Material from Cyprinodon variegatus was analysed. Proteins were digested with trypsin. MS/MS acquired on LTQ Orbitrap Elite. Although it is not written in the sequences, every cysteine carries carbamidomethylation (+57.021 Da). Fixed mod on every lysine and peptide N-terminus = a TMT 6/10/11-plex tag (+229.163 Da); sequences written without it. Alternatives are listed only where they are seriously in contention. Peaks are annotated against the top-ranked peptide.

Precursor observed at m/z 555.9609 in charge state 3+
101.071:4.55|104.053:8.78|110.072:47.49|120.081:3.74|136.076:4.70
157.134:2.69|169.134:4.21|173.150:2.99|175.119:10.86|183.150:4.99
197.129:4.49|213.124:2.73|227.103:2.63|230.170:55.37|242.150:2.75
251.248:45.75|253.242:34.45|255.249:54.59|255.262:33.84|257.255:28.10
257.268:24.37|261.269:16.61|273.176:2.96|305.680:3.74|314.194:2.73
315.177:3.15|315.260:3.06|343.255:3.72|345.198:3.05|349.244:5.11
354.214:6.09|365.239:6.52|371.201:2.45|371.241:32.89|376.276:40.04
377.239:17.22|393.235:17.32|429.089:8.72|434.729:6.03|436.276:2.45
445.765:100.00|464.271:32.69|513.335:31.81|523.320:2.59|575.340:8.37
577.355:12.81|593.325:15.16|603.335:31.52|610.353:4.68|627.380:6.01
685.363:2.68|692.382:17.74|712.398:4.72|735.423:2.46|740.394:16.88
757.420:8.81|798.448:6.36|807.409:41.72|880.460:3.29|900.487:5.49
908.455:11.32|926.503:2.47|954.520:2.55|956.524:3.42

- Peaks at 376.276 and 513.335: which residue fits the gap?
  With a residue mass of 137.059, histidine (H) matches the gap of 137.059.

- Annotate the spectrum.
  {"y1+ +K": 376.28, "y2+ +H": 513.34, "y3+ +N": 627.38, "y3++": 314.19, "b1+ +Y": 393.24, "b2+ +A": 464.27, "b3+ +I": 577.36, "b4+ +D": 692.38, "b5+ +D": 807.41, "b6+ +T": 908.46, "y3-NH3+": 610.35, "y3-NH3++": 305.68, "y4-NH3++": 371.20, "a1+": 365.24, "a2+": 436.28, "a6+": 880.46, "imm(M)": 104.05, "imm(H)": 110.07, "imm(Y)": 136.08, "tag ion": 230.17}

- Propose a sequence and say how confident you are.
  YAIDDTMNHK - secure, 99%
Likely also present: FPEHQLQADPVR, charge 3, m/z 555.97; its peaks: y1+ 175.12, y3+ 371.24, b3+ 603.34, y6+ 685.36, b4+ 740.39, y7+ 798.45, y8+ 926.50